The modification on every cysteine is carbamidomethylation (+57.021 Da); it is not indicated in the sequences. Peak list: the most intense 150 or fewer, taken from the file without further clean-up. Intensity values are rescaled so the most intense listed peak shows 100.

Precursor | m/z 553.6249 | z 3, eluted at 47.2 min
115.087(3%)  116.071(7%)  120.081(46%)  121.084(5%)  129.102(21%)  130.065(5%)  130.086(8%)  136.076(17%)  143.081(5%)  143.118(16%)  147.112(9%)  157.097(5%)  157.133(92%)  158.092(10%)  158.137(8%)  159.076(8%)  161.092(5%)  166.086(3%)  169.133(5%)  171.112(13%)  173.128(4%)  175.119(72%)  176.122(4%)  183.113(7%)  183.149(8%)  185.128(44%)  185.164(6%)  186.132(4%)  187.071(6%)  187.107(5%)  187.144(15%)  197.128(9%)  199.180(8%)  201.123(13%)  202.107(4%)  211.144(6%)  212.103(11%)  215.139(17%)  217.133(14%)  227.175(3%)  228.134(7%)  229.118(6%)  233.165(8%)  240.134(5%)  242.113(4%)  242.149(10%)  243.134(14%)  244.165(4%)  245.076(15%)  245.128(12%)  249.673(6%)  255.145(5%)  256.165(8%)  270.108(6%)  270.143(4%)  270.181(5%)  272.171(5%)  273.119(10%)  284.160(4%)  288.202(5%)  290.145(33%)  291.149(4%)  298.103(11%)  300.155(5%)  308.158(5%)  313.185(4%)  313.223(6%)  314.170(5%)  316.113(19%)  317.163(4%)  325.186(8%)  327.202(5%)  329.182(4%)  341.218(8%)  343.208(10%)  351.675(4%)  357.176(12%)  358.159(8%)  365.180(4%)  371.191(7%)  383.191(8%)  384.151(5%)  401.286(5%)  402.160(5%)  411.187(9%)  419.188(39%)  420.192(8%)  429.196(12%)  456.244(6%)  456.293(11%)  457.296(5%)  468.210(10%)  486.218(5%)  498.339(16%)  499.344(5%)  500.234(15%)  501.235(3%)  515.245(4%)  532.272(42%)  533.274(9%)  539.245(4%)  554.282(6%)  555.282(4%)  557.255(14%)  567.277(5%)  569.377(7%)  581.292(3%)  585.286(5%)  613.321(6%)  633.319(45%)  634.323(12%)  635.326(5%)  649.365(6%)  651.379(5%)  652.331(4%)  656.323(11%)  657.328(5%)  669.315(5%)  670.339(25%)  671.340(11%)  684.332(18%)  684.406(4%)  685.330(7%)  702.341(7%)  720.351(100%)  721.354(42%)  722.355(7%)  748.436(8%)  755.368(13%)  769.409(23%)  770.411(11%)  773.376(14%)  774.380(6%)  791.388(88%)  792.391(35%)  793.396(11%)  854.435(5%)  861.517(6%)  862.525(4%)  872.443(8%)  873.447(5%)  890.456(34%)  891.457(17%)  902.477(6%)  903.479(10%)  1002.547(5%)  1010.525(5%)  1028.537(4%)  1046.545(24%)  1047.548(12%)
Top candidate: ALEDAIGVVASTLEDR
Probability: 50%
Alternatives: ALEDAIGVVASTIEDR - 50%
These differ only by I and L, which have the same mass.
Neutral mass: 1657.853 Da
Annotation (top candidate): 720.351 -> y6, 157.133 -> a2, 791.388 -> y7, 175.119 -> y1, 633.319 -> y5, 185.128 -> b2, 532.272 -> y4, 721.354 -> y6 iso1, 419.188 -> y3, 792.391 -> y7 iso1, 890.456 -> y8, 290.145 -> y2, 670.339 -> b7, 1046.545 -> y10, 769.409 -> b8, 129.102 -> internal-GV-CO, 316.113 -> internal-EDA, 891.457 -> y8 iso1, 215.139 -> internal-TL, 143.118 -> internal-IG-CO, 187.144 -> internal-TL-CO, 500.234 -> b5, 245.076 -> internal-ED, 773.376 -> y7-H2O, 243.134 -> internal-LE, 171.112 -> internal-IG, 1047.548 -> y10 iso1, 429.196 -> b4, 357.176 -> internal-DAIG, 634.323 -> y5 iso1, 793.396 -> y7 iso2, 671.340 -> b7 iso1, 298.103 -> internal-EDA-H2O, 770.411 -> b8 iso1, 158.092 -> y1-NH3, 242.149 -> internal-AIG, 273.119 -> y2-NH3, 533.274 -> y4 iso1, 197.128 -> internal-TL-H2O, 411.187 -> b4-H2O, 256.165 -> internal-GVV, 420.192 -> y3 iso1, 341.218 -> internal-AIGV, 358.159 -> internal-LED, 158.137 -> a2 iso1, 159.076 -> internal-AS, 872.443 -> y8-H2O, 722.355 -> y6 iso2, 702.341 -> y6-H2O, 613.321 -> b6, 187.071 -> internal-DA, 774.380 -> y7-H2O iso1, 300.155 -> internal-DAI, 873.447 -> y8-H2O iso1, 314.170 -> b3, 402.160 -> y3-NH3, 327.202 -> internal-GVVA, 157.097 -> internal-GV, 308.158 -> y5-H2O²⁺, 270.181 -> internal-IGV, 635.326 -> y5 iso2, 652.331 -> b7-H2O, 291.149 -> y2 iso1, 317.163 -> y5²⁺, 515.245 -> y4-NH3, 176.122 -> y1 iso1, 351.675 -> y6-H2O²⁺, 186.132 -> b2 iso1, 1028.537 -> y10-H2O, 501.235 -> b5 iso1

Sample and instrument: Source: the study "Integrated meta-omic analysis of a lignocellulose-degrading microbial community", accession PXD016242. Sample details: organism: SEM1b microbial consortium (Ruminiclostridium thermocellum, Coprothermobacter proteolyticus, Methanothermobacter thermautotrophicus and others); material: cells from culture; medium: spruce cellulose medium; time: 18 h. Proteins were cut into peptides with trypsin. Recorded with HCD fragmentation (instrument: Q Exactive).